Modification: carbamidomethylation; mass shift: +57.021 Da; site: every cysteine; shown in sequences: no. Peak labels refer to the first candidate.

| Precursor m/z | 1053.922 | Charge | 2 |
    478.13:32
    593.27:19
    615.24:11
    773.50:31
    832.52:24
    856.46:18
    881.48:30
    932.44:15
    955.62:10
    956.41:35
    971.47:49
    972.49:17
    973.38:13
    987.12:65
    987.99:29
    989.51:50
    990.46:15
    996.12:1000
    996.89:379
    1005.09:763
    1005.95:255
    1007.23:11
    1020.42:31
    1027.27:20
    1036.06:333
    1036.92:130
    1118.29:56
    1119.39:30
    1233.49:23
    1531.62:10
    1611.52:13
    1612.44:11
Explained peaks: {"478.13": "y4", "593.27": "y5", "615.24": "b6-H2O", "773.50": "y14++", "832.52": "y16-H3PO4++", "856.46": "b8-H2O", "881.48": "y16++", "932.44": "y8", "971.47": "b9-H2O", "989.51": "b9", "990.46": "b9 M+1", "1005.09": "prec-H3PO4++", "1020.42": "y10-H3PO4", "1118.29": "y10", "1119.39": "y10 M+1", "1233.49": "y11", "1531.62": "b15-H3PO4"}
Proposed sequence: ESESEAKLDGETAS[Phospho]DSESR
Match probability: 50%
Other possibilities: ESESEAKLDGET[Phospho]ASDSESR 40%
The fragments leave the site open.
Source protein: Phosphatidate cytidylyltransferase 2 (Cds2, Q99L43); Residues: 19-37

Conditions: Source organism: Mus musculus. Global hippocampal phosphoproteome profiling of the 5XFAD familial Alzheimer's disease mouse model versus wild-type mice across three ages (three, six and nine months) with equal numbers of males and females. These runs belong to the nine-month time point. The sample: material: hippocampus; time: 9 months of age; extract: TiO2-enriched phosphopeptides. Digested with trypsin. Note that the data were acquired on LTQ Orbitrap Elite with CID fragmentation. Fragment m/z values are accurate only to about 0.5.